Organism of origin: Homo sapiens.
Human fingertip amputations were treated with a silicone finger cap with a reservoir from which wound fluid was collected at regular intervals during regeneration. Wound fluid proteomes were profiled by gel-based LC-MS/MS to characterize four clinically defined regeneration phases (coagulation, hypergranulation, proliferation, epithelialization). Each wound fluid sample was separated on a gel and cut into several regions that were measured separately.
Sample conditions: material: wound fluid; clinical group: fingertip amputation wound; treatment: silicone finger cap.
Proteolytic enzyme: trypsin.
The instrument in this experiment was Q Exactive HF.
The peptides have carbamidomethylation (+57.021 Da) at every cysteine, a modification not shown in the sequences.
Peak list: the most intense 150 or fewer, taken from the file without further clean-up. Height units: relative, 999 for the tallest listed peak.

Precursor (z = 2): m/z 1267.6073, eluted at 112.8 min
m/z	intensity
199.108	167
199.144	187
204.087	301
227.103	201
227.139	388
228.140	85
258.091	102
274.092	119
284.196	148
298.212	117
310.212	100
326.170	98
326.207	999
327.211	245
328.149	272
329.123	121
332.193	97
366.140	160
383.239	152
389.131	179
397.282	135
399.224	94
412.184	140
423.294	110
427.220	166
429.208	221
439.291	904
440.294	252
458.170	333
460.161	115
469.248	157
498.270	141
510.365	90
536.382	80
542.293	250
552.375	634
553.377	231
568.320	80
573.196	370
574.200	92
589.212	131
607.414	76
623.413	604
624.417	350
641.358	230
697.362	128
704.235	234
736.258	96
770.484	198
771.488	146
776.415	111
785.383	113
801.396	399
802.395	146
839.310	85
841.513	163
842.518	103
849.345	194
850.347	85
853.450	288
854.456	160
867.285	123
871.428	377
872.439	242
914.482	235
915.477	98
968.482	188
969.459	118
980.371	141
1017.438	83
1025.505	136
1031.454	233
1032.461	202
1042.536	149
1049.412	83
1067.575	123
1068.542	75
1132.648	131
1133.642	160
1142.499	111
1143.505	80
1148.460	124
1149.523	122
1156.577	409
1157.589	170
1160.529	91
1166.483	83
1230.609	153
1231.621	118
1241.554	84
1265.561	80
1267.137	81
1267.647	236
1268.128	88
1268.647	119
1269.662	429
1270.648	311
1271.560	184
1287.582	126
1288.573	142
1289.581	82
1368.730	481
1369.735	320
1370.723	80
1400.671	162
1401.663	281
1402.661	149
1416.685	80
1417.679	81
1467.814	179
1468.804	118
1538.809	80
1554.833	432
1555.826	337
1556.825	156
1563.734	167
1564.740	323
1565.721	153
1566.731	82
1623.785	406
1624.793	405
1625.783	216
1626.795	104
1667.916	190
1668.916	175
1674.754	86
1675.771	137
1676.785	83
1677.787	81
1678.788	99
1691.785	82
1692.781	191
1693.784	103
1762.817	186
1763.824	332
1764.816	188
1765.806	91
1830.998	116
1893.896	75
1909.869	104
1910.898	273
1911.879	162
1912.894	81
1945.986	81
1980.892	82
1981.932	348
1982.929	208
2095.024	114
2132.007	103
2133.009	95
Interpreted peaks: 429.208 [y3]; 542.293 [y4]; 641.358 [y5]; 801.396 [y6]; 914.482 [y7]; 1042.536 [y8]; 1156.577 [y9]; 1269.662 [y10]; 1368.730 [y11]; 1467.814 [y12]; 1554.833 [y13]; 1667.916 [y14]; 1830.998 [y15]; 1945.986 [y16]; 389.131 [b3]; 460.161 [b4]; 589.212 [b5]; 704.235 [b6]; 980.371 [b8]; 1166.483 [b10]; 1265.561 [b11]; 412.184 [y3-NH3]; 1025.505 [y8-NH3]; 1049.412 [b9-H2O]; 1148.460 [b10-H2O]; 458.170 [internal PCAE]; 573.196 [internal PCAED]; 736.258 [internal PCAEDY]; 574.200 [internal PCAED M+1]; 802.395 [y6 M+1]; 1157.589 [y9 M+1]; 1369.735 [y11 M+1]; 1555.826 [y13 M+1]; 1556.825 [y13 M+2]; 1668.916 [y14 M+1]
Suggested sequence: MPCAEDYLSVVLNQLCVLH[Oxidation]EK (confidence 60%); alternatively none of these (confidence 40%)
Precursor neutral mass: 2533.200 Da